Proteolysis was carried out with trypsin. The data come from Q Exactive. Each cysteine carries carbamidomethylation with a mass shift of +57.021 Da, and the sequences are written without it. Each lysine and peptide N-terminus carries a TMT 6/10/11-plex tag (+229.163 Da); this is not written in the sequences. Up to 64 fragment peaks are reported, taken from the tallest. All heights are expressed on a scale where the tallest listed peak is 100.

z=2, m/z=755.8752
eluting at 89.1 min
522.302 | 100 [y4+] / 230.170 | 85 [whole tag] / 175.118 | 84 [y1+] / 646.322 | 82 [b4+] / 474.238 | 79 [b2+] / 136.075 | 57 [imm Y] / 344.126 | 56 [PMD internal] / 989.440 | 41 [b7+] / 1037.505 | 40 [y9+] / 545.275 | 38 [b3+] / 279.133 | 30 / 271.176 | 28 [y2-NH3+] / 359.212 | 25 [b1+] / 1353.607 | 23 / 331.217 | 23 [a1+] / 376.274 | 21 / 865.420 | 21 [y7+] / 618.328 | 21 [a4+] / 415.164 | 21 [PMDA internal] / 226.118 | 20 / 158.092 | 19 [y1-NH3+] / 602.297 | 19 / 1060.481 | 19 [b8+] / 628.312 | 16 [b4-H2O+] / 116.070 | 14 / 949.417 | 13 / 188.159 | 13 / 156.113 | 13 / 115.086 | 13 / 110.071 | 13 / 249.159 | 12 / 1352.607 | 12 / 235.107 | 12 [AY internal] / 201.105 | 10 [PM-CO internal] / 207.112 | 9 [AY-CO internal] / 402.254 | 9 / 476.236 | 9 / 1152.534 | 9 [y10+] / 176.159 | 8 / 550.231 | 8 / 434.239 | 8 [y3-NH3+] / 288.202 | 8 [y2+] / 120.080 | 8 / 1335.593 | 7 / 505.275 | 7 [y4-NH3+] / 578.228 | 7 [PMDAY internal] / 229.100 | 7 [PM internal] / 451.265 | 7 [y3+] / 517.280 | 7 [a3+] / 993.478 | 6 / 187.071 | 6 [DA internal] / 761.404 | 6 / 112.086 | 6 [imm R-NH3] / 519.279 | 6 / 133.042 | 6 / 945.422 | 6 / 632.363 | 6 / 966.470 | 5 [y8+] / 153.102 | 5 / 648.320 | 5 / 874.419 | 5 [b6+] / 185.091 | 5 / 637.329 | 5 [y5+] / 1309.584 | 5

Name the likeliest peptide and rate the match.
- EDATPMDAYLR: 99%

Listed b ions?
b1, b2, b3, b4, b6, b7 and b8.

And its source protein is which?
OTU domain-containing protein 4 (OTUD4, Q01804), residues 20 to 30.

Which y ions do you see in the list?
y1, y2, y3, y4, y5, y7, y8, y9 and y10.